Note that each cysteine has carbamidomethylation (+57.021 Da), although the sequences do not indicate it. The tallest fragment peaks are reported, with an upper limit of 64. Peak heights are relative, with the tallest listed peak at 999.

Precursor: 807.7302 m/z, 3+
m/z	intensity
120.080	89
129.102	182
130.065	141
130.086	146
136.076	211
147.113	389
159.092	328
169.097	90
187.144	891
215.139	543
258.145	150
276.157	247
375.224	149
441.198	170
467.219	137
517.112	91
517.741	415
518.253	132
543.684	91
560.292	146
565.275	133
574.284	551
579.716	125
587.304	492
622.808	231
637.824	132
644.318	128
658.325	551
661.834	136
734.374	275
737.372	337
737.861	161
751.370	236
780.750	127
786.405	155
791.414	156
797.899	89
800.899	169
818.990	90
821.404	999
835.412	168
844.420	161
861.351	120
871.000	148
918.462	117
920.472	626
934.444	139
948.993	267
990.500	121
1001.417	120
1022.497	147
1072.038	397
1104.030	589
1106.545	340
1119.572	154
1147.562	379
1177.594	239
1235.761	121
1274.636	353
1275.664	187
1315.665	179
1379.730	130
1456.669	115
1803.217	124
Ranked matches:
#1 TLYM(+15.99)SHRELPAWVSFPDVEK 99%
Mods: oxidation on M4
Elemental formula: C111H165N27O32S
Monoisotopic mass: 2420.1835 Da
Precursor mass error: -6.1 ppm
Share of listed intensity explained: 77%
Cleavages seen: 14 of 19
Protein match: Extended synaptotagmin-1 (ESYT1, Q9BSJ8)
Residues: 119-138
Taxon: Homo sapiens
Residues whose order the peaks leave open: T1-L2, S5-E8, P16-D17
Matched peaks:
120.080	89	Imm-F
129.102	182	y1-H2O
130.065	141	none
130.086	146	y1-NH3
136.076	211	Imm-Y
147.113	389	y1
159.092	328	Imm-W
169.097	90	internal PA
187.144	891	a2
215.139	543	b2
258.145	150	y2-H2O
276.157	247	y2
375.224	149	y3
441.198	170	internal PDVE
467.219	137	none
517.112	91	none
517.741	415	b8 2+
518.253	132	none
543.684	91	none
560.292	146	none
565.275	133	b9-H2O 2+
574.284	551	b9 2+
579.716	125	none
587.304	492	y5
622.808	231	b10 2+
637.824	132	y11 2+
644.318	128	none
658.325	551	b11 2+
661.834	136	none
734.374	275	y6
737.372	337	none
737.861	161	none
751.370	236	b12 2+
780.750	127	none
786.405	155	precursor-CH4SO 3+
791.414	156	none
797.899	89	none
800.899	169	b13 2+
818.990	90	none
821.404	999	y7
835.412	168	b14-H2O 2+
844.420	161	b14 2+
861.351	120	none
871.000	148	none
918.462	117	none
920.472	626	y8
934.444	139	none
948.993	267	y16 2+
990.500	121	y17-CH4SO 2+
1001.417	120	none
1022.497	147	y17 2+
1072.038	397	y18-CH4SO 2+
1104.030	589	y18 2+
1106.545	340	y9
1119.572	154	none
1147.562	379	b9
1177.594	239	y10
1235.761	121	none
1274.636	353	y11
1275.664	187	none
1315.665	179	b11
1379.730	130	none
1456.669	115	none
1803.217	124	none

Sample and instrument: Sample organism: Homo sapiens. Cleaved with trypsin. Frag. method: HCD.